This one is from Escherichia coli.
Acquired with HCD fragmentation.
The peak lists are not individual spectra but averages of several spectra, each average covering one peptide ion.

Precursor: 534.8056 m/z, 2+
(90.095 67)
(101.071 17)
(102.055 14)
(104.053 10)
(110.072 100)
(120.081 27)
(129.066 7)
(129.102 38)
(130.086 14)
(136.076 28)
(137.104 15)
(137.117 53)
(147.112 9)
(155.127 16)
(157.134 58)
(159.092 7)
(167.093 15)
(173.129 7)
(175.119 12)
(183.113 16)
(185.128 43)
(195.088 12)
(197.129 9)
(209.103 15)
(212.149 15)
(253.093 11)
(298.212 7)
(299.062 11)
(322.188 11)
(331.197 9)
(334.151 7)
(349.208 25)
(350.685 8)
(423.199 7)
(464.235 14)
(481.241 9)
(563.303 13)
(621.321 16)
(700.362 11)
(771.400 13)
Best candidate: AIIAHVDHGK[Label:13C(6)15N(2)] (confidence 0.99)
Explained intensity: 57%
Backbone bonds with an ion: 8 of 9
From protein: Large ribosomal subunit assembly factor BipA (bipA, P0DTT0)
Residues the ladder does not order: A1-I2
Annotated peaks:
imm H	110.072
y1-H2O	137.117
y1	155.127
a2	157.134
internal-HG-CO	167.093
b2	185.128
internal-HG	195.088
internal-AH	209.103
y2	212.149
internal-DH	253.093
b3	298.212
internal-IAH	322.188
y3-H2O	331.197
y3	349.208
y6 2+	350.685
internal-AHVD	423.199
y4	464.235
y5	563.303
y6	700.362
y7	771.400